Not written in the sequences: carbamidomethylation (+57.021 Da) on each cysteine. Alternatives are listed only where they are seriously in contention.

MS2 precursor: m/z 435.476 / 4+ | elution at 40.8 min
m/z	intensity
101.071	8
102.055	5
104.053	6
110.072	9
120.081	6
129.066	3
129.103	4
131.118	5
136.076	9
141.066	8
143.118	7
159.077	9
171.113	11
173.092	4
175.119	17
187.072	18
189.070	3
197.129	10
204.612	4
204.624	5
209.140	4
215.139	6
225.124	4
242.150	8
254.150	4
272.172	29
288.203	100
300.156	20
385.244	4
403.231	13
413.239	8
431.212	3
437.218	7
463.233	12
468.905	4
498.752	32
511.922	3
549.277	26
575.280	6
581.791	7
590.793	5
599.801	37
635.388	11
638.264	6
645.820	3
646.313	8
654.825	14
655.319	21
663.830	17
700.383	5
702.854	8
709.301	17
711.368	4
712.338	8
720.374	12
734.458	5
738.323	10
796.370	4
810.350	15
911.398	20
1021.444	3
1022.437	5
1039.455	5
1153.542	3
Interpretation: LGELQTTAGRHGDDLR (99%)
Calculated monoisotopic mass: 1737.8758 Da
Matched intensity: 63%
Backbone bonds with an ion: 12 of 15
Precursor neutral mass: 1737.875 Da
Residues whose order the peaks leave open: L1-G2, G9-R10, G12-D13
Annotated peaks: {"101.071": "imm Q", "102.055": "imm E", "110.072": "imm H", "129.066": "internal AG", "143.118": "a2", "159.077": "internal GE-CO", "171.113": "b2", "173.092": "internal TA", "175.119": "y1", "187.072": "internal GE", "242.150": "internal LQ", "288.203": "y2", "300.156": "b3", "385.244": "a4", "403.231": "y3", "413.239": "b4", "463.233": "y8++", "498.752": "y9++", "549.277": "y10++", "575.280": "y5", "590.793": "y11-H2O++", "599.801": "y11++", "654.825": "y12-H2O++", "655.319": "y12-NH3++", "663.830": "y12++", "711.368": "y13-H2O++", "712.338": "y6", "720.374": "y13++"}

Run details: Species of origin: Homo sapiens. Conditions of this sample: material: saliva; clinical group: healthy. The sample was digested using trypsin. Fragmentation technique: HCD.